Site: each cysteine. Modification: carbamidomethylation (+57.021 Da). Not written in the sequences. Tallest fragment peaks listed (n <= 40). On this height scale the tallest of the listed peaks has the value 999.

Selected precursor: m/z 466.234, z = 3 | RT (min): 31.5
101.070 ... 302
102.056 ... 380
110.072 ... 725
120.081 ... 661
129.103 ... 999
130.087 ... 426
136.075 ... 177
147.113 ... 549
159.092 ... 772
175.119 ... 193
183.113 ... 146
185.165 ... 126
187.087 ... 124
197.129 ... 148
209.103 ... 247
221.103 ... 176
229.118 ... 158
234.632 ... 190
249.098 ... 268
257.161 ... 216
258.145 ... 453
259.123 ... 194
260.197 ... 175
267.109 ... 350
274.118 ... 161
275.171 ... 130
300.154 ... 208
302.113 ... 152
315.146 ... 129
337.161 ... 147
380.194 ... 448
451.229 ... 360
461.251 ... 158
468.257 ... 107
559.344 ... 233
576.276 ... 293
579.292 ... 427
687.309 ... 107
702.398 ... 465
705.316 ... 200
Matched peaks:
imm. Q: 101.070
imm. E: 102.056
imm. H: 110.072
y1-H2O: 129.103
y1-NH3: 130.087
y1: 147.113
imm. W: 159.092
int HA: 209.103
int EH-H2O: 249.098
y2-H2O: 257.161
y2-NH3: 258.145
int EH: 267.109
int DW-CO: 274.118
y2: 275.171
int DW: 302.113
int WQ: 315.146
int HAQ: 337.161
b3: 380.194
b4: 451.229
y3: 461.251
y4: 576.276
b5: 579.292
y5-H2O: 687.309
y5: 705.316
Candidate: LEHAQIEDWQK
Confidence: 99%
Lower-ranked matches: none
Molecular formula: C62H93N17O20
Monoisotopic mass: 1395.6783 Da
Precursor neutral mass: 1395.680 Da

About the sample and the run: Recorded for this sample: organism: Treponema pedis; material: cell pellet. Digestion enzyme: trypsin. The peptides were measured on Q Exactive.